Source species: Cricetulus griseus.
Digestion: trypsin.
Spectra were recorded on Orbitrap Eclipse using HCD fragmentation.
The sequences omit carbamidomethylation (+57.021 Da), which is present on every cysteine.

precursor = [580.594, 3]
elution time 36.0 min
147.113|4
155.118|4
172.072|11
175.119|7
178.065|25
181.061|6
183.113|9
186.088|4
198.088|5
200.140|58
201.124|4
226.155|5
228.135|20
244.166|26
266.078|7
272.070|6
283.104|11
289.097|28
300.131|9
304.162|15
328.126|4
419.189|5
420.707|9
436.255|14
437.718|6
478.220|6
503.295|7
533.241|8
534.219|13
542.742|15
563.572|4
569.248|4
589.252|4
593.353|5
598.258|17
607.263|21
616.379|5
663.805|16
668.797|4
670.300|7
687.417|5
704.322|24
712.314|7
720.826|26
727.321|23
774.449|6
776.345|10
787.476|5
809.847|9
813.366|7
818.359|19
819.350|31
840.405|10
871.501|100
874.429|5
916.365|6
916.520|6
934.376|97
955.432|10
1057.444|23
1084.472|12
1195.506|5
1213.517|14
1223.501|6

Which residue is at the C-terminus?
K = lysine.

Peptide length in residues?
Its length is 15 residues.

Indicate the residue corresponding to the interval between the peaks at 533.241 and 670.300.
For a gap of 137.059, the match is histidine (H), with residue mass 137.059.

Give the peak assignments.
ion	m/z
y1	147.113
y2	244.166
y4	533.241
y5	670.300
y6	727.321
y7	840.405
y7^2+	420.707
y8	955.432
y8^2+	478.220
y9	1084.472
y9^2+	542.742
y10	1213.517
y10^2+	607.263
y11^2+	663.805
y12^2+	720.826
y14^2+	813.366
b2	172.072
b3	300.131
y2-H2O	226.155
y10-H2O	1195.506
y10-H2O^2+	598.258
y12-NH3^2+	712.314
y13-NH3^2+	776.345
b3-NH3	283.104

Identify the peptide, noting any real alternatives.
  NGQNLEEDLGHCEPK - 99%
Looks chimeric with: NLDDGIDDER (2+), giving y1 175.119, b2 228.135, y2 304.162, y3 419.189, y4 534.219, y6 704.322, y7 819.350, y8 934.376